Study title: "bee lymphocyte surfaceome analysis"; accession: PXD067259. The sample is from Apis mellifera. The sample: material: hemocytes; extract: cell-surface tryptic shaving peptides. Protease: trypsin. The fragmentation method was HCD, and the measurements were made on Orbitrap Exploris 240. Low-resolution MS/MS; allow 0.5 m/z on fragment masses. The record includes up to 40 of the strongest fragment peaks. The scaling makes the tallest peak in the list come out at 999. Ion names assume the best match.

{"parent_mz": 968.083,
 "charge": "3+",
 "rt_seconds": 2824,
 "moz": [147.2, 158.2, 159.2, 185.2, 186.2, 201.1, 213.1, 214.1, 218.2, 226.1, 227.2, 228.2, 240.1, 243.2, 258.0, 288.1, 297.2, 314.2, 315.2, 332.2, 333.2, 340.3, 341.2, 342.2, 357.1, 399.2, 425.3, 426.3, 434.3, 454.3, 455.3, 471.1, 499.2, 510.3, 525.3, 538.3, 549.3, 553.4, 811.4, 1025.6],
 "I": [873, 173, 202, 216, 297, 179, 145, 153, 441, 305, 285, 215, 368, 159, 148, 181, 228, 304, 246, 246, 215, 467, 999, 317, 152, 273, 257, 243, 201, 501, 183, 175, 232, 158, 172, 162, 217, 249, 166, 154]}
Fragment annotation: 147.2 -> y1 +K | 434.3 -> y3 +TW | 549.3 -> y4 +D | 811.4 -> y6 +YV | 499.2 -> y8²⁺ +AD | 399.2 -> b4-H2O | 159.2 -> W immonium
Peptide: EGDDLFPQNPDGSPSFSDADYVDTWK
Confidence: weak
Alternatives: none found
Neutral mass: 2901.227 Da